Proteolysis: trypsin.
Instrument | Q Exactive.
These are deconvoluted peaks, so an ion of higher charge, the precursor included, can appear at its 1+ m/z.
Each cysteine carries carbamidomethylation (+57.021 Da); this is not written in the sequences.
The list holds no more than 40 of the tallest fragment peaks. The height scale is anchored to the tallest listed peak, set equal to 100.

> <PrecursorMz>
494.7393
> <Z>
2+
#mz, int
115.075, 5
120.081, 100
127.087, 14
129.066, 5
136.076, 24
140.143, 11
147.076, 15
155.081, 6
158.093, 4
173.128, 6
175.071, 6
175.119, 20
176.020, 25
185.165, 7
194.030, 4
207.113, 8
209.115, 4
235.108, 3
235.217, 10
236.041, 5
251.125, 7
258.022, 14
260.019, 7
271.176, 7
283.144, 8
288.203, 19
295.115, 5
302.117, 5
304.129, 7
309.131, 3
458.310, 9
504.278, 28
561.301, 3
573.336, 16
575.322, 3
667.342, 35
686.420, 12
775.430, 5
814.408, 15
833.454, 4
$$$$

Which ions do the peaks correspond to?
mz,ion
120.08,immonium F
136.08,immonium Y
147.08,a2
158.09,y1-NH3
175.07,b2
175.12,y1
207.11,SF-CO internal
235.11,SF internal
271.18,y2-NH3
288.20,y2
304.13,b3-H2O
504.28,y4
667.34,y5
814.41,y6

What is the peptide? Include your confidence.
- SSFYSEIR 0.99

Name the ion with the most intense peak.
The signal at m/z 120.081 corresponds to immonium F, namely the immonium ion of phenylalanine.

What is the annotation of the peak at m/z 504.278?
Identity of m/z 504.278: y4 - the last 4 residues (SEIR), charge 1+.

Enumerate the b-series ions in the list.
b2.